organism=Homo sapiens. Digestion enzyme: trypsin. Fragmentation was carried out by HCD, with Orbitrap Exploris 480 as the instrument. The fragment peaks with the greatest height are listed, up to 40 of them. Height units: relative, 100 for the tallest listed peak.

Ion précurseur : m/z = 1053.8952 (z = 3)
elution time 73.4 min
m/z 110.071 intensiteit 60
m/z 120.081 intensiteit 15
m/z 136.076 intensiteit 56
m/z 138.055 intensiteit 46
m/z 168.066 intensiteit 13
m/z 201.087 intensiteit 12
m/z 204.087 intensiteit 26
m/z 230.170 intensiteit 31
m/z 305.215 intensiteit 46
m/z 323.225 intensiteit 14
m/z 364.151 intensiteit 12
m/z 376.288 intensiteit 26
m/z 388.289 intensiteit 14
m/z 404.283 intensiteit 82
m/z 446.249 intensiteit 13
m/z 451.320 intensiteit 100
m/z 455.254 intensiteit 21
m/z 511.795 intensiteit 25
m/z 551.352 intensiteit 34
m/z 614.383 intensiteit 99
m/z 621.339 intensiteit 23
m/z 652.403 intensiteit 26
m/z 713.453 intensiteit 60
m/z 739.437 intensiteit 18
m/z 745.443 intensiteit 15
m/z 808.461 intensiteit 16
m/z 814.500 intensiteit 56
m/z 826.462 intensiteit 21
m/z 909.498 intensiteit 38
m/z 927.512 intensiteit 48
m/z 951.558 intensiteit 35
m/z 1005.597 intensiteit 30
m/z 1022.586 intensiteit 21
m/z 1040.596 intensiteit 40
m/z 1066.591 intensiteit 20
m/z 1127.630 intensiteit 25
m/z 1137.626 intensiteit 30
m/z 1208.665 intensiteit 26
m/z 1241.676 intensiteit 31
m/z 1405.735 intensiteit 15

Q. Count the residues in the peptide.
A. Number of residues: 24.

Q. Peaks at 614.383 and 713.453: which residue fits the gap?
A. A gap of 99.070 fits valine (V), residue mass 99.068.

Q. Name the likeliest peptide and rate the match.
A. [TMTpro]-VFTSSTISGGYAEYALAADHTVYK[TMTpro] (very likely, 90%)

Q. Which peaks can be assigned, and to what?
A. 110.071 -> immonium H, 120.081 -> immonium F, 136.076 -> immonium Y, 201.087 -> AE internal, 305.215 -> intact tag, 364.151 -> YAE internal, 376.288 -> a1, 404.283 -> b1, 451.320 -> y1, 551.352 -> b2, 614.383 -> y2, 652.403 -> b3, 713.453 -> y3, 739.437 -> b4, 808.461 -> b5-H2O, 814.500 -> y4, 826.462 -> b5, 909.498 -> b6-H2O, 927.512 -> b6, 951.558 -> y5, 1022.586 -> b7-H2O, 1040.596 -> b7, 1066.591 -> y6, 1127.630 -> b8, 1137.626 -> y7, 1208.665 -> y8, 1241.676 -> b10

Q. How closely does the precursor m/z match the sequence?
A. The theoretical m/z is 1053.8880, which gives an error of +6.8 ppm.

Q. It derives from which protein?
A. Quinone oxidoreductase (CRYZ, Q08257), residues 93 to 116.

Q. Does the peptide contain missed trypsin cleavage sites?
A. The peptide contains none.